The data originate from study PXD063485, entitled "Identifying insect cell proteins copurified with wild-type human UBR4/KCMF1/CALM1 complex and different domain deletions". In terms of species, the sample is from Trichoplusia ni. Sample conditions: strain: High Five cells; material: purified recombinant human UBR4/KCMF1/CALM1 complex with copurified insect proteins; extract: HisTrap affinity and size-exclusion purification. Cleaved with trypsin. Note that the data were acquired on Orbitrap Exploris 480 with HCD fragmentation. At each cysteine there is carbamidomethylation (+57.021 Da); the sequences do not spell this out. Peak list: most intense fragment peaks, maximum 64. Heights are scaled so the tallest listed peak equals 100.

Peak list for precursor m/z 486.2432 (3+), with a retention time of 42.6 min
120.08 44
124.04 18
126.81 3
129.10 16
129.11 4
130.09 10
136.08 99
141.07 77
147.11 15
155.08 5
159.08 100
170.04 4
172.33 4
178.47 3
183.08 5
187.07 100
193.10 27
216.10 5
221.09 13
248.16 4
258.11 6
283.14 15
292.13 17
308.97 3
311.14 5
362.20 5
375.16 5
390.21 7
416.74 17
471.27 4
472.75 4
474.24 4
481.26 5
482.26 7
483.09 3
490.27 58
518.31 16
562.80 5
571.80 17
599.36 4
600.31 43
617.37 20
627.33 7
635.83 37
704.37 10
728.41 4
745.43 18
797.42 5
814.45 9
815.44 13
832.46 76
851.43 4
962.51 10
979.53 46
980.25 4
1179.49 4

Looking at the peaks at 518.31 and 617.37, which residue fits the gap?
The match is valine (V): gap 99.06, residue mass 99.07.

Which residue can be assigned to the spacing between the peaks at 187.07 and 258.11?
The residue matching the gap of 71.04 is alanine (A), residue mass 71.04.

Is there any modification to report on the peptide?
No, nothing to report.

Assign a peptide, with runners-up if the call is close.
GEAGYFSQVRNTK (confidence 0.99)

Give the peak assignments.
a2 at 159.08 | b2 at 187.07 | imm Y at 136.08 | y7 at 832.46 | y8^2+ at 490.27 | y8 at 979.53 | imm F at 120.08 | y10^2+ at 600.31 | y11^2+ at 635.83 | internal GY-28 at 193.10 | y5 at 617.37 | y6 at 745.43 | y9^2+ at 571.80 | internal AGY at 292.13 | y7^2+ at 416.74 | y1-18 at 129.10 | y4 at 518.31 | y1 at 147.11 | internal YF-28 at 283.14 | y7-17 at 815.44 | internal GY at 221.09 | y8-17 at 962.51 | y1-17 at 130.09 | y7-18 at 814.45 | b3 at 258.11 | internal SQ at 216.10 | internal YF at 311.14 | y3 at 362.20 | y9-18^2+ at 562.80 | y8-18^2+ at 481.26 | y5-18 at 599.36 | internal SQVR at 471.27 | y2 at 248.16